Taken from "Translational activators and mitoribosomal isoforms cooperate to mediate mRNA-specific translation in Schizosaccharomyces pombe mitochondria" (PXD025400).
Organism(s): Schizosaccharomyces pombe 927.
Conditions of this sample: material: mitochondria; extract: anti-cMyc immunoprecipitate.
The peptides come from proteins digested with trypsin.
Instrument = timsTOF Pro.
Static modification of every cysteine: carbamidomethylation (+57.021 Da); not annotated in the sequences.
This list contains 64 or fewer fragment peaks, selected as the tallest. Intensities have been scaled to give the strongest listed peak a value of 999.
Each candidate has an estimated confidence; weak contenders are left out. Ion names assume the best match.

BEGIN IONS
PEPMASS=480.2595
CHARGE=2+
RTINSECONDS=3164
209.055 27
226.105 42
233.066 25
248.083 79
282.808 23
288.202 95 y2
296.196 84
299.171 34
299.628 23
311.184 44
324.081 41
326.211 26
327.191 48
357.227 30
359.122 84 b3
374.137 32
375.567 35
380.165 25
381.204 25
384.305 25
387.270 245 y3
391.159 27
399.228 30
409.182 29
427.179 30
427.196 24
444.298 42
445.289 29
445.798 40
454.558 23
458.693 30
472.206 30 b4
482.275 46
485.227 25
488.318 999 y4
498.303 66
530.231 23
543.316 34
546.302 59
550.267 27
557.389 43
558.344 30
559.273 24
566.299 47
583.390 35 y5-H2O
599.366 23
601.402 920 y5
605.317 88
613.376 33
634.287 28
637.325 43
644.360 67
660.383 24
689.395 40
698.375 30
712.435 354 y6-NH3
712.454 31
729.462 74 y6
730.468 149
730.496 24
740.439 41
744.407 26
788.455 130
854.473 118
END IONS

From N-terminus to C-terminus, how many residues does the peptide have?
8 amino acid residues.

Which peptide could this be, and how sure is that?
1. DDQITVIR (very strong)

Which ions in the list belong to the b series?
b3 and b4.

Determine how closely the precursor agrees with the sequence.
The expected m/z is 480.2615, making the error -4.1 ppm.

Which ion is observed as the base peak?
The m/z 488.318 peak is y4, meaning the last 4 residues (TVIR), charge 1+.